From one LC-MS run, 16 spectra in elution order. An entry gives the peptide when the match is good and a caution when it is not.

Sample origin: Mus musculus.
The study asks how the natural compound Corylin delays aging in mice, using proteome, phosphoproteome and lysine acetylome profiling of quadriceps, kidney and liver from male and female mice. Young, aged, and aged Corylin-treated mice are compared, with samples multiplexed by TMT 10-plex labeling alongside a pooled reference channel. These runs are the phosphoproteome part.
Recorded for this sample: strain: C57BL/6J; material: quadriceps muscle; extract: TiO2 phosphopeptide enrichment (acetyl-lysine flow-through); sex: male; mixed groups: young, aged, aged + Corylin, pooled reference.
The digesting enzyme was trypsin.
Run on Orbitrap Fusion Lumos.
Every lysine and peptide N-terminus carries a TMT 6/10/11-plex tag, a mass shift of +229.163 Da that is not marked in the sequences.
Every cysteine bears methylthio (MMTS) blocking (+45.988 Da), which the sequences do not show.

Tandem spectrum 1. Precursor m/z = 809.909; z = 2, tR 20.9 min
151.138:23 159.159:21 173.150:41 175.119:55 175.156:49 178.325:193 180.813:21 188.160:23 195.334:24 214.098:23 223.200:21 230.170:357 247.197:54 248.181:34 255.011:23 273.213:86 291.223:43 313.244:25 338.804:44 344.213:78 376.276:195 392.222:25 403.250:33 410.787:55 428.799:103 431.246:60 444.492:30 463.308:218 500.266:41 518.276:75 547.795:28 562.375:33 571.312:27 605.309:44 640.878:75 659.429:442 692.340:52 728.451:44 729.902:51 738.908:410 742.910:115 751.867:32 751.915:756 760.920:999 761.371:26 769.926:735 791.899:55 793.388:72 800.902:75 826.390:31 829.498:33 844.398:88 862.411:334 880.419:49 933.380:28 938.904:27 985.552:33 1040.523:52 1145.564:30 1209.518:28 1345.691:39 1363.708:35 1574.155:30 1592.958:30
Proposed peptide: NSSSSTS[+79.9663]PVSK (prob. 0.99)
Assignments: 230.170 = intact tag, 344.213 = b1, 376.276 = y1, 403.250 = a2, 431.246 = b2, 463.308 = y2, 500.266 = b3-H2O, 518.276 = b3, 562.375 = y3, 605.309 = b4, 659.429 = y4, 692.340 = b5, 728.451 = y5-H3PO4, 760.920 = prec-H3PO4++, 793.388 = b6, 800.902 = prec-H2O++, 829.498 = y6-H3PO4, 862.411 = b7-H3PO4, 1145.564 = b10-H3PO4

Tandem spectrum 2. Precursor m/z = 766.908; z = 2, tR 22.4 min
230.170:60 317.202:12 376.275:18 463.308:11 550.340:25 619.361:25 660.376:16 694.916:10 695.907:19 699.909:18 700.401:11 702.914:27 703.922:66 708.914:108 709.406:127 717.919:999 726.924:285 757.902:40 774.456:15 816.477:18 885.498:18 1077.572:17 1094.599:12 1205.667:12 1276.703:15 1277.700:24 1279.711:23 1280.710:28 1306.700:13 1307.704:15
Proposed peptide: SLTERS[+79.9663]SSK (prob. 0.95)
Assignments: 230.170 = intact tag, 317.202 = b1, 376.275 = y1, 463.308 = y2, 550.340 = y3, 619.361 = y4-H3PO4, 660.376 = b4, 717.919 = prec-H3PO4++, 757.902 = prec-H2O++, 816.477 = b5, 885.498 = b6-H3PO4

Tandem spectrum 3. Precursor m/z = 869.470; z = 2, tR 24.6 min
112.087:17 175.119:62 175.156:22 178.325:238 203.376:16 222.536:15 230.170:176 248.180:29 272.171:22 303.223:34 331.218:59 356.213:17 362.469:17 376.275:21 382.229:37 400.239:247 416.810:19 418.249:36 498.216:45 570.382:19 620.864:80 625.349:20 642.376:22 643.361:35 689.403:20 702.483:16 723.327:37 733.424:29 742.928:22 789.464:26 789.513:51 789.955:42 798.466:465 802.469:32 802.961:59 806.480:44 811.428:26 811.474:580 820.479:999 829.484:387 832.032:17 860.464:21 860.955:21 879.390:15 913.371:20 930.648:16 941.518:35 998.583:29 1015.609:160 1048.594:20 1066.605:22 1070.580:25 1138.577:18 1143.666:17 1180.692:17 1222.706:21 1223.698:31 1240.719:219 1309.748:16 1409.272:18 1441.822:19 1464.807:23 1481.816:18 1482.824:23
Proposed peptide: TS[+79.9663]PQPESGIKR (prob. 0.99)
Assignments: 112.087 = imm(R-NH3), 175.119 = y1, 230.170 = intact tag, 303.223 = a1, 331.218 = b1, 400.239 = b2-H3PO4, 498.216 = b2, 620.864 = y9++, 625.349 = b4-H3PO4, 702.483 = y4, 723.327 = b4, 733.424 = b10-H3PO4++, 789.513 = y5, 820.479 = prec-H3PO4++, 860.464 = prec-H2O++, 860.955 = prec-NH3++, 998.583 = y7-NH3, 1015.609 = y7, 1143.666 = y8, 1222.706 = y9-H2O, 1223.698 = y9-NH3, 1240.719 = y9, 1309.748 = y10-H3PO4

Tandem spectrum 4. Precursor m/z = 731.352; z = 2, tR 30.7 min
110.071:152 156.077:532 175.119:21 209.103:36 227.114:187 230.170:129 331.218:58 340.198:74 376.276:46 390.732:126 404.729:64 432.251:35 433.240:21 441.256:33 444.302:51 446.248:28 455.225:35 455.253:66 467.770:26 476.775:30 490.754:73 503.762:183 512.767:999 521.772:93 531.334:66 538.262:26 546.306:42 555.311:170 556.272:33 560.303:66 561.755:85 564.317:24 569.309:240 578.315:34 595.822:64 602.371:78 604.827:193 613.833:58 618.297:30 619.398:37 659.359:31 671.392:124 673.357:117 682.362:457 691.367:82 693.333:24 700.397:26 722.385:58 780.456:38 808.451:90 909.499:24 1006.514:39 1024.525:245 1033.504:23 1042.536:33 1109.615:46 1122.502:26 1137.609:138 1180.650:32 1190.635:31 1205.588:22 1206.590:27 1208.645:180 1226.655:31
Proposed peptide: TLSAS[+79.9663]HTDLAH (prob. 0.99)
Assignments: 110.071 = imm(H), 156.077 = y1, 209.103 = y2-H2O, 227.114 = y2, 230.170 = intact tag, 331.218 = b1, 340.198 = y3, 404.729 = b6-H3PO4++, 444.302 = b2, 455.225 = y4, 455.253 = b7-H3PO4++, 512.767 = b8-H3PO4++, 531.334 = b3, 538.262 = y5-H2O, 556.272 = y5, 561.755 = b8++, 569.309 = b9-H3PO4++, 602.371 = b4, 604.827 = b10-H3PO4++, 618.297 = b9++, 671.392 = b5-H3PO4, 682.362 = prec-H3PO4++, 693.333 = y6, 808.451 = b6-H3PO4, 909.499 = b7-H3PO4, 1024.525 = b8-H3PO4, 1033.504 = y10-H3PO4, 1122.502 = b8, 1137.609 = b9-H3PO4, 1208.645 = b10-H3PO4

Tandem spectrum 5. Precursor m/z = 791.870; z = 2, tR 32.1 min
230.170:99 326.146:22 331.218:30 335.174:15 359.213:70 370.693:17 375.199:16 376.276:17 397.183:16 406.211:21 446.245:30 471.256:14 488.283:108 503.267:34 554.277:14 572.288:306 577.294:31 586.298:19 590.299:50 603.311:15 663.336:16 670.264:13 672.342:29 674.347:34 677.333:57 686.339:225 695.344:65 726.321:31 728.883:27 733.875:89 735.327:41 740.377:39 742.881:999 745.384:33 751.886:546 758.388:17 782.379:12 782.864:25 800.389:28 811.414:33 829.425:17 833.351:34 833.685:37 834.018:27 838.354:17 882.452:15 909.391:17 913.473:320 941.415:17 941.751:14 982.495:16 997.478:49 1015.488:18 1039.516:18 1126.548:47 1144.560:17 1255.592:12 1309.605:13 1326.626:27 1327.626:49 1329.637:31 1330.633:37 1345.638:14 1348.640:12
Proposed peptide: ESGS[+79.9663]PAAADRAEL (prob. 0.99)
Assignments: 230.170 = intact tag, 331.218 = a1, 359.213 = b1, 446.245 = b2, 471.256 = y4-NH3, 488.283 = y4, 503.267 = b3, 572.288 = b4-H3PO4, 577.294 = b10-H3PO4++, 603.311 = y5, 670.264 = b4, 674.347 = y6, 677.333 = b12-H3PO4++, 726.321 = b12++, 740.377 = b6-H3PO4, 742.881 = prec-H3PO4++, 745.384 = y7, 782.864 = prec-H2O++, 811.414 = b7-H3PO4, 838.354 = b6, 882.452 = b8-H3PO4, 909.391 = b7, 913.473 = y9, 982.495 = y10-H3PO4, 997.478 = b9-H3PO4, 1039.516 = y11-H3PO4, 1126.548 = y12-H3PO4

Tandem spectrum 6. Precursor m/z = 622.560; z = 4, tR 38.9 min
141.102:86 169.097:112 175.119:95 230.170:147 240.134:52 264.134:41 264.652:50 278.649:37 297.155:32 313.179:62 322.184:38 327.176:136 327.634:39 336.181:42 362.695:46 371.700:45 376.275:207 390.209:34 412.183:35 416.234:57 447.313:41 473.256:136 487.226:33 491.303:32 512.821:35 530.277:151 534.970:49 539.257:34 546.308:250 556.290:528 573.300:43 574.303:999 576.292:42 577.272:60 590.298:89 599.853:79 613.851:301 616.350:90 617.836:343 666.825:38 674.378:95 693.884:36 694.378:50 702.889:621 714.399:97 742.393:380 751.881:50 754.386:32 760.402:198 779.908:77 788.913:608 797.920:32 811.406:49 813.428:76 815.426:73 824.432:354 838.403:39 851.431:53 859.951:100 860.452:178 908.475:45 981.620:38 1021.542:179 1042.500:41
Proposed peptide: GEGTPAAGDGLGRPLGPTPS[+79.9663]QSR (prob. 0.80) or GEGTPAAGDGLGRPLGPTPSQS[+79.9663]R (prob. 0.15)
Too few site-determining ions to place the modification firmly.
Assignments, taking the likeliest candidate: 141.102 = internal PA-CO, 169.097 = internal PA, 175.119 = y1, 230.170 = intact tag, 240.134 = internal PAA, 297.155 = internal PAAG, 327.634 = y5++, 390.209 = y3, 412.183 = internal PAAGD, 416.234 = b2, 473.256 = b3, 546.308 = a4, 556.290 = b4-H2O, 574.303 = b4, 617.836 = y12-H3PO4++, 666.825 = y12++, 674.378 = y13-H3PO4++, 702.889 = y14-H3PO4++, 714.399 = a6, 742.393 = b6, 751.881 = y14++, 754.386 = y7-H3PO4, 760.402 = y15-H3PO4++, 788.913 = y16-H3PO4++, 811.406 = y8-H3PO4, 813.428 = b7, 824.432 = y17-H3PO4++, 859.951 = y18-H3PO4++, 860.452 = y18-H3PO4++ isotope, 908.475 = b18-H2O++, 1021.542 = y10-H3PO4, 1042.500 = b10

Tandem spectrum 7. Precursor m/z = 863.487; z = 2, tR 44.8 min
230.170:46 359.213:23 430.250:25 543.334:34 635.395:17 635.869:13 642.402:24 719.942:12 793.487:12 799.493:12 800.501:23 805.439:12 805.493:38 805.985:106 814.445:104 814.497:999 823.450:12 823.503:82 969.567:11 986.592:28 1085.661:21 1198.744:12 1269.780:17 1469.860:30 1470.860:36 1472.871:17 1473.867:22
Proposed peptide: EALVSQLS[+79.9663]RGK (prob. 0.50) or EALVS[+79.9663]QLSRGK (prob. 0.40)
Too few site-determining ions to place the modification firmly.
Assignments, taking the likeliest candidate: 230.170 = intact tag, 359.213 = b1, 430.250 = b2, 543.334 = b3, 635.395 = y10-H3PO4++, 642.402 = b4, 814.497 = prec-H3PO4++, 986.592 = y7-H3PO4, 1085.661 = y8-H3PO4, 1198.744 = y9-H3PO4, 1269.780 = y10-H3PO4

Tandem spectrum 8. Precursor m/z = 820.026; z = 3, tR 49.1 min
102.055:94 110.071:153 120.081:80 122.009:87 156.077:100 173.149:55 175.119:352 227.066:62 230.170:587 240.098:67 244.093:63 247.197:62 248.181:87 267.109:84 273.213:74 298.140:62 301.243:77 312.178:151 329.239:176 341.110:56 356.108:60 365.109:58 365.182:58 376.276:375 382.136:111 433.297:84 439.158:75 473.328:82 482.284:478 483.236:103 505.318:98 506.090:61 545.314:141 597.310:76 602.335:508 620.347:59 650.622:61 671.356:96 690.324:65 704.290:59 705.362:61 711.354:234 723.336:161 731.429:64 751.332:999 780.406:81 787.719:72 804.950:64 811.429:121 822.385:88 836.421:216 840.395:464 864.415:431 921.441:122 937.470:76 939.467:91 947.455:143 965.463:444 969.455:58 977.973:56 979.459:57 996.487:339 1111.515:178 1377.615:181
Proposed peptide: VSEGCLTSS[+79.9663]QDGVENDGLHR (prob. 0.85) or VSEGCLTS[+79.9663]SQDGVENDGLHR (prob. 0.15)
Too few site-determining ions to place the modification firmly.
Assignments, taking the likeliest candidate: 102.055 = imm(E), 110.071 = imm(H), 175.119 = y1, 230.170 = intact tag, 244.093 = internal QD, 301.243 = a1, 312.178 = y2, 329.239 = b1, 482.284 = y4, 545.314 = b3, 597.310 = y5, 602.335 = b4, 711.354 = y6, 723.336 = a5, 751.332 = b5, 822.385 = y7-H2O, 836.421 = a6, 840.395 = y7, 864.415 = b6, 937.470 = a7, 939.467 = y8, 947.455 = b7-H2O, 965.463 = b7, 979.459 = y9-NH3, 996.487 = y9, 1111.515 = y10

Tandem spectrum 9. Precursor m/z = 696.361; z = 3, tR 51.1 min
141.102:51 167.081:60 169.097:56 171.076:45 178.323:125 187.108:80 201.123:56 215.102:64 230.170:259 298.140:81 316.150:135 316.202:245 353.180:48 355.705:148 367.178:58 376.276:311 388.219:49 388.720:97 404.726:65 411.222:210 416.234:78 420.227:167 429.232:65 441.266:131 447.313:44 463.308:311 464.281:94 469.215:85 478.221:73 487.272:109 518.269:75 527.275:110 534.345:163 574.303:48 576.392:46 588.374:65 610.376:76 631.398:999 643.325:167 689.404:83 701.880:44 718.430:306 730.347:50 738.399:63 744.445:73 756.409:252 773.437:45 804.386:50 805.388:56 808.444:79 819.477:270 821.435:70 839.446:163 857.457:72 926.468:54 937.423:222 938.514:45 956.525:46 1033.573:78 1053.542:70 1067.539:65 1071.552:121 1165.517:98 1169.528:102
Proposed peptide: ADASS[+79.9663]LTVDVTSPASK (prob. 0.95)
Assignments: 141.102 = internal PA-CO, 169.097 = internal PA, 187.108 = internal VD-CO, 201.123 = internal TV, 215.102 = internal VD, 230.170 = intact tag, 298.140 = internal TVD-H2O, 316.150 = internal TVD, 316.202 = y4++, 376.276 = y1, 416.234 = b2, 429.232 = internal LTVD, 463.308 = y2, 487.272 = b3, 534.345 = y3, 574.303 = b4, 631.398 = y4, 643.325 = b5-H3PO4, 718.430 = y5, 756.409 = b6-H3PO4, 819.477 = y6, 857.457 = b7-H3PO4, 937.423 = b7-H2O, 956.525 = b8-H3PO4, 1033.573 = y8, 1071.552 = b9-H3PO4, 1169.528 = b9

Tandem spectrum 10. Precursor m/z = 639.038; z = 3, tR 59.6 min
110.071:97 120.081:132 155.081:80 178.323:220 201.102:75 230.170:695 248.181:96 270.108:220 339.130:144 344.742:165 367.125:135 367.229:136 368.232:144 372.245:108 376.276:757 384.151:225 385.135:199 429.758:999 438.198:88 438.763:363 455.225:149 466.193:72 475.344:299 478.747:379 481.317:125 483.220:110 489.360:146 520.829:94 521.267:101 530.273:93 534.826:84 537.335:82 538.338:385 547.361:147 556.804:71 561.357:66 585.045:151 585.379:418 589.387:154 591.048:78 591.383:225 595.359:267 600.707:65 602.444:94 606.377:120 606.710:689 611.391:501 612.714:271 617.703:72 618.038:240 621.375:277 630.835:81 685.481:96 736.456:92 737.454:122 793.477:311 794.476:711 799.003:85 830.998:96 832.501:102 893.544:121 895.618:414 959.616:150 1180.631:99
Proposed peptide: SKS[+79.9663]DPIM[+15.9949]LLK (prob. 0.60) or S[+79.9663]KSDPIM[+15.9949]LLK (prob. 0.35)
Too few site-determining ions to place the modification firmly.
Assignments, taking the likeliest candidate: 230.170 = intact tag, 372.245 = b3-H3PO4++, 376.276 = y1, 429.758 = b4-H3PO4++, 478.747 = b4++, 489.360 = y2, 534.826 = b6-H3PO4++, 602.444 = y3, 606.377 = prec-H3PO4+++, 617.703 = prec-CH4SO+++, 685.481 = y4-CH4SO, 895.618 = y6-CH4SO, 959.616 = y6

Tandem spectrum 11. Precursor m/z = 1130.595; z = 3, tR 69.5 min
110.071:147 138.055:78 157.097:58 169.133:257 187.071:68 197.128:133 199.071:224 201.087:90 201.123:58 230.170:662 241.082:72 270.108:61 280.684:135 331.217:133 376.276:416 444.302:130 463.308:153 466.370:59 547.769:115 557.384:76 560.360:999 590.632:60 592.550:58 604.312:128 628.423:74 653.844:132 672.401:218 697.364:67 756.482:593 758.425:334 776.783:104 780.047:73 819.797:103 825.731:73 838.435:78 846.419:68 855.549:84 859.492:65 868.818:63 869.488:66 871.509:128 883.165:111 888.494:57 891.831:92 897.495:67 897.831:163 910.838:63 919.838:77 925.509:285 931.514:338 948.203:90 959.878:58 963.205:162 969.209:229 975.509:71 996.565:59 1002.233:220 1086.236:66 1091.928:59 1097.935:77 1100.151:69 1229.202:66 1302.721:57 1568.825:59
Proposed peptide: TLLAAGDKDGDGKIGVEEFS[+79.9663]TLVAES (prob. 0.50) or TLLAAGDKDGDGKIGVEEFST[+79.9663]LVAES (prob. 0.35)
Too few site-determining ions to place the modification firmly.
Assignments, taking the likeliest candidate: 230.170 = intact tag, 331.217 = b1, 444.302 = b2, 557.384 = b3, 628.423 = b4, 672.401 = b9++, 756.482 = b6, 758.425 = b11++, 871.509 = b7, 1097.935 = prec-H3PO4+++, 1100.151 = b16++, 1229.202 = b18++, 1302.721 = b19++

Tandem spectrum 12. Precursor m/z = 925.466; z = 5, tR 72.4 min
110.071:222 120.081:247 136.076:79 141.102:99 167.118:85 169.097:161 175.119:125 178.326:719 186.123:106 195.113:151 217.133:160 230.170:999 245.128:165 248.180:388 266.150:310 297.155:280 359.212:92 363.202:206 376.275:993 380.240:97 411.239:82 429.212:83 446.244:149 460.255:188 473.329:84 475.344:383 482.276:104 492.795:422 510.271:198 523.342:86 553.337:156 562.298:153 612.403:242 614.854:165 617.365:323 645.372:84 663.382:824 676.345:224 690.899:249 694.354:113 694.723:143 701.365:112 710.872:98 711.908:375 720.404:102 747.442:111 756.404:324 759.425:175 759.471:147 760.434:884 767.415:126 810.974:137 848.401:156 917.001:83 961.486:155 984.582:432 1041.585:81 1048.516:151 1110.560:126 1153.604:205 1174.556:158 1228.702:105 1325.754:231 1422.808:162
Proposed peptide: ESPGTM[+15.9949]LSGS[+79.9663]PGQTPPAPFPSPPPPAPAQPPPPFPQFHVK (prob. 0.85)
Assignments: 110.071 = imm(H), 120.081 = imm(F), 141.102 = internal PA-CO, 167.118 = internal PP-CO, 169.097 = internal PA, 195.113 = internal PP, 217.133 = internal PF-CO, 230.170 = intact tag, 245.128 = internal PF, 266.150 = internal PPA, 297.155 = internal PAQ, 359.212 = b1, 363.202 = internal PPAP, 376.275 = y1, 380.240 = y4++, 429.212 = internal PFPS, 446.244 = b2, 460.255 = internal PPPPA, 475.344 = y2, 492.795 = y6++, 510.271 = internal PPAPF, 562.298 = internal PPAPAQ, 612.403 = y3, 614.854 = y8++, 663.382 = y9++, 701.365 = b5, 711.908 = y10++, 759.471 = y4, 760.434 = y11++, 848.401 = b6, 961.486 = b7, 984.582 = y6, 1048.516 = b8, 1174.556 = b10-H3PO4, 1228.702 = y8, 1325.754 = y9, 1422.808 = y10

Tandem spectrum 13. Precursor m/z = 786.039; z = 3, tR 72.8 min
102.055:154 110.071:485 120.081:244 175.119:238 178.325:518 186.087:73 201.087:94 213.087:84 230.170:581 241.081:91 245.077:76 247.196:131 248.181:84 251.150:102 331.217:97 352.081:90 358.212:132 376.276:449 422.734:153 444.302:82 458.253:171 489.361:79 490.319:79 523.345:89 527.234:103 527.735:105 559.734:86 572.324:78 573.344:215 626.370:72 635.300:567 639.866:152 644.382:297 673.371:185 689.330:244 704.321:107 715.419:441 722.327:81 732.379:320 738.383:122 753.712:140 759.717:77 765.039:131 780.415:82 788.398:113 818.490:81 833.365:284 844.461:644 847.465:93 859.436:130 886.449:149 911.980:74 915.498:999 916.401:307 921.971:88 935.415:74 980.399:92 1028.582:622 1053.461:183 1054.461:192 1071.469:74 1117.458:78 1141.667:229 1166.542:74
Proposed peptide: TIEAAEALLHM[+15.9949]ES[+79.9663]PTCLR (prob. 0.99)
Assignments: 102.055 = imm(E), 110.071 = imm(H), 175.119 = y1, 201.087 = internal EA, 230.170 = intact tag, 251.150 = internal LH, 331.217 = b1, 444.302 = b2, 573.344 = b3, 626.370 = b4-H2O, 635.300 = y5, 639.866 = b10++, 644.382 = b4, 704.321 = y6-H3PO4, 715.419 = b5, 833.365 = y7-H3PO4, 844.461 = b6, 915.498 = b7, 980.399 = y8-H3PO4, 1028.582 = b8, 1117.458 = y9-H3PO4, 1141.667 = b9

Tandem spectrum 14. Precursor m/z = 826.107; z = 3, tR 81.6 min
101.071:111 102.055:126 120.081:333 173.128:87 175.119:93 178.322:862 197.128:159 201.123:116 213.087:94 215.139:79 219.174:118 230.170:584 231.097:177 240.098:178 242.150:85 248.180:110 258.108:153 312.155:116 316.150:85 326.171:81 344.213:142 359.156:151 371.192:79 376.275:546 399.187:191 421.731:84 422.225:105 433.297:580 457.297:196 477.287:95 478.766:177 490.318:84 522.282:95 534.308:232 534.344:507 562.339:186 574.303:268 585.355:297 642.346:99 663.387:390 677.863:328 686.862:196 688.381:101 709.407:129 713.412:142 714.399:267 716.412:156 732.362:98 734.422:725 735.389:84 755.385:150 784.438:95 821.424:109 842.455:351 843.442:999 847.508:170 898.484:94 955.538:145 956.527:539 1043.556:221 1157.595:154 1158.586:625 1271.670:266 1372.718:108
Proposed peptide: NLQEEISDLTEQIAETGK (prob. 0.90)
Assignments: 101.071 = imm(Q), 102.055 = imm(E), 173.128 = internal IS-CO, 197.128 = internal LT-H2O, 201.123 = internal IS, 213.087 = internal TE-H2O, 215.139 = internal LT, 230.170 = intact tag, 231.097 = internal TE, 240.098 = internal QE-H2O, 242.150 = internal LQ, 258.108 = internal QE, 316.150 = internal ISD, 344.213 = b1, 359.156 = internal TEQ, 371.192 = internal LQE, 376.275 = y1, 433.297 = y2, 457.297 = b2, 534.344 = y3, 585.355 = b3, 663.387 = y4, 714.399 = b4, 716.412 = y5-H2O, 734.422 = y5, 843.442 = b5, 847.508 = y6, 956.527 = b6, 1043.556 = b7, 1158.586 = b8, 1271.670 = b9, 1372.718 = b10

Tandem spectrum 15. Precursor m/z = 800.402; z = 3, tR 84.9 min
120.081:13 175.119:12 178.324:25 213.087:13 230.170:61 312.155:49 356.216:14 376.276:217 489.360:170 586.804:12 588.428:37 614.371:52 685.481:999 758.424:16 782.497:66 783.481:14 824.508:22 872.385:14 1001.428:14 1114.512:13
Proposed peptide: DVGLPLCQALLEAENGNPDR (prob. 0.90)
Assignments: 175.119 = y1, 230.170 = intact tag, 614.371 = b4, 824.508 = b6, 872.385 = y8, 1001.428 = y9, 1114.512 = y10

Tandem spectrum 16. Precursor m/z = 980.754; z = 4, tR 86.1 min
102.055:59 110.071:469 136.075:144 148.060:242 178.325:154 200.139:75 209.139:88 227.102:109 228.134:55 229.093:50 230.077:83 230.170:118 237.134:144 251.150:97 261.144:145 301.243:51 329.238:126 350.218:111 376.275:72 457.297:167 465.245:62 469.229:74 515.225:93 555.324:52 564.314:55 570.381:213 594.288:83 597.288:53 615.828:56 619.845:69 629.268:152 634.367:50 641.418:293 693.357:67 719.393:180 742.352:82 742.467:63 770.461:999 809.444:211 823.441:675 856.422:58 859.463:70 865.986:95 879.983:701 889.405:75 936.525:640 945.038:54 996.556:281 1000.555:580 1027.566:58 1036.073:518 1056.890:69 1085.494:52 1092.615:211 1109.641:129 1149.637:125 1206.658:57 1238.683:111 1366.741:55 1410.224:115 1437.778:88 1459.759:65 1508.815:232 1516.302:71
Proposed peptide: VQLAEPELEQAAHLIQALNNYEDVIHVYDNIE (prob. 0.99)
Assignments: 102.055 = imm(E), 110.071 = imm(H), 136.075 = imm(Y), 148.060 = y1, 200.139 = internal LN-CO, 209.139 = internal HV-CO, 227.102 = internal EP, 228.134 = internal LN, 229.093 = internal NN, 230.077 = internal DN, 230.170 = intact tag, 237.134 = internal HV, 251.150 = internal HL, 261.144 = y2, 301.243 = a1, 329.238 = b1, 350.218 = internal VIH, 457.297 = b2, 465.245 = internal DVIH, 469.229 = internal EPEL, 515.225 = internal HVYD, 570.381 = b3, 597.288 = internal PELEQ, 641.418 = b4, 742.467 = a5, 770.461 = b5, 823.441 = b13++, 879.983 = b14++, 889.405 = y7, 936.525 = b15++, 996.556 = b7, 1000.555 = b16++, 1027.566 = b17-NH3++, 1036.073 = b17++, 1056.890 = b26+++, 1092.615 = b18++, 1109.641 = b8, 1149.637 = b19++, 1206.658 = b20++, 1238.683 = b9, 1366.741 = b10, 1410.224 = b23++, 1437.778 = b11, 1459.759 = b24++, 1508.815 = b12, 1516.302 = b25++